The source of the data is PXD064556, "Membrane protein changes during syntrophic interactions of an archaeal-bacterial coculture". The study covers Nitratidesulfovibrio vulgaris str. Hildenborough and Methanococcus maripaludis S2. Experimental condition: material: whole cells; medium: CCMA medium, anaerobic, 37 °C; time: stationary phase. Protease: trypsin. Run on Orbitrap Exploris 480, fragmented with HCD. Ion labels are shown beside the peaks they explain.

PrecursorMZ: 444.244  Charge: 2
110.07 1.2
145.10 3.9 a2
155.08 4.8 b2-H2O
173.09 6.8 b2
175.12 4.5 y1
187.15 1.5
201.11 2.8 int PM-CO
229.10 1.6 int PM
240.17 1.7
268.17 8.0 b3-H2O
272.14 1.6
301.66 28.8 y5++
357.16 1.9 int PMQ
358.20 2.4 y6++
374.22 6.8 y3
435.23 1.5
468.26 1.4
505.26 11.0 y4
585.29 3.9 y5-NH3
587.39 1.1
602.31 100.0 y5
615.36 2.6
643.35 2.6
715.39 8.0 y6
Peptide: ATIPMQAR
Posterior probability: 0.99
Modifications: none | Monoisotopic mass: 886.4695 Da | Backbone bonds with an ion: 5 of 7 | From protein: DAK2 domain protein (DVU_0980, Q72DE9)